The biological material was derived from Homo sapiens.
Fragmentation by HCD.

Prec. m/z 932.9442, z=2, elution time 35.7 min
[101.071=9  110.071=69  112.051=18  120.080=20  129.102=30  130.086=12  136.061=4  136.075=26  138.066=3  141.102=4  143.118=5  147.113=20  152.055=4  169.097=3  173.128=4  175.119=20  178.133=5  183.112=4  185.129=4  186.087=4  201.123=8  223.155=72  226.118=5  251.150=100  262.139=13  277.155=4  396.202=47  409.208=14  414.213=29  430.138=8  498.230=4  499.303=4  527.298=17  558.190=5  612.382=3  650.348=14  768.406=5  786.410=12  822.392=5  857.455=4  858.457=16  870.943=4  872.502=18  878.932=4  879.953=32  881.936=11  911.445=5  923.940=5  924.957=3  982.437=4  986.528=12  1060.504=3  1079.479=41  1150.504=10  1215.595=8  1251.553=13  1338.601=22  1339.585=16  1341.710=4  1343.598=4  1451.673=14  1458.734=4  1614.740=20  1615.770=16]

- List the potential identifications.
  HLYISTAPC[Carbamidomethyl]GDGALFDK (prob. 99%)

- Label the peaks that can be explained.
  251.15 -> b2, 223.16 -> a2, 110.07 -> imm(H), 396.20 -> b3-H2O, 1079.48 -> y10, 129.10 -> y1-H2O, 414.21 -> b3, 136.08 -> imm(Y), 1338.60 -> y13, 1614.74 -> y15, 147.11 -> y1, 120.08 -> imm(F), 527.30 -> b4, 650.35 -> y6, 409.21 -> y3, 1451.67 -> y14, 1251.55 -> y12, 262.14 -> y2, 786.41 -> b7, 130.09 -> y1-NH3, 1150.50 -> y11, 201.12 -> int(IS), 430.14 -> int(PC[Carbamidomethyl]GD), 923.94 -> p-H2O++, 768.41 -> b7-H2O, 822.39 -> y8, 1343.60 -> b13, 277.16 -> int(LY), 173.13 -> int(IS-CO), 982.44 -> y9, 141.10 -> int(AP-CO), 499.30 -> a4, 185.13 -> int(AL), 183.11 -> int(IS-H2O), 169.10 -> int(AP)

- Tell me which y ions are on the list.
  y1, y2, y3, y6, y8, y9, y10, y11, y12, y13, y14 and y15.

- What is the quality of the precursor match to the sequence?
  Error in ppm: -4.7 (calculated m/z 932.9485).

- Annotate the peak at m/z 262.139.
  m/z 262.139 is due to y2, that is, the last 2 residues (DK), charge 1+.

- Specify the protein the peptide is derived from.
  Double-stranded RNA-specific adenosine deaminase (ADAR, P55265), residues 958 to 974.